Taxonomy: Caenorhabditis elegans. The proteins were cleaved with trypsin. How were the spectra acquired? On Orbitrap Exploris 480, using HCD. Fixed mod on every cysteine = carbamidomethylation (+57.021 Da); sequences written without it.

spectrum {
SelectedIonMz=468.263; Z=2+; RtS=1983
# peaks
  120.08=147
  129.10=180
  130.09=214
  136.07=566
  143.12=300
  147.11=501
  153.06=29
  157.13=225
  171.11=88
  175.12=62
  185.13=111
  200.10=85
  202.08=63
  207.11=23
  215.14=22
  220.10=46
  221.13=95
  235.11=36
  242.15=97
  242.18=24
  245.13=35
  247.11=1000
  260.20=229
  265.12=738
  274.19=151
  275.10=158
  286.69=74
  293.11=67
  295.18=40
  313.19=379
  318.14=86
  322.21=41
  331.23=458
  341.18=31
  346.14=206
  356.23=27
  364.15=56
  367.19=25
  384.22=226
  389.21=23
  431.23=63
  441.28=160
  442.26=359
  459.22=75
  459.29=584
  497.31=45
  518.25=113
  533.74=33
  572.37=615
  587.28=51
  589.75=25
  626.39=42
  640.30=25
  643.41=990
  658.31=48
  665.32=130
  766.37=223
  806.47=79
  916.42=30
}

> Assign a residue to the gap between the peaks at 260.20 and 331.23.
Peak-to-peak difference 71.03; matches alanine (A), residue mass 71.04.

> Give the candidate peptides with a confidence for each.
  EYALQALK (prob. 99%)

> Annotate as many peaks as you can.
y6 at 643.41 | a2 at 265.12 | y5 at 572.37 | y4 at 459.29 | Imm-Y at 136.07 | y1 at 147.11 | y3 at 331.23 | int ALQ at 313.19 | y4-NH3 at 442.26 | y2 at 260.20 | int ALQA at 384.22 | int AL-CO at 157.13 | y1-NH3 at 130.09 | b3-H2O at 346.14 | y1-H2O at 129.10 | y4-H2O at 441.28 | b2-H2O at 275.10 | int AL at 185.13 | int LQ at 242.15 | int QA at 200.10 | y7 at 806.47 | b4-H2O at 459.22 | y5++ at 286.69 | b2 at 293.11 | b3 at 364.15 | b5-H2O at 587.28 | b6-H2O at 658.31 | y6-NH3 at 626.39 | y6++ at 322.21 | int YA at 235.11 | int YA-CO at 207.11

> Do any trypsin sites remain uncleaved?
It has none.

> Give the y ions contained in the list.
y1, y2, y3, y4, y5, y6 and y7.

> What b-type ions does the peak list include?
b2 and b3.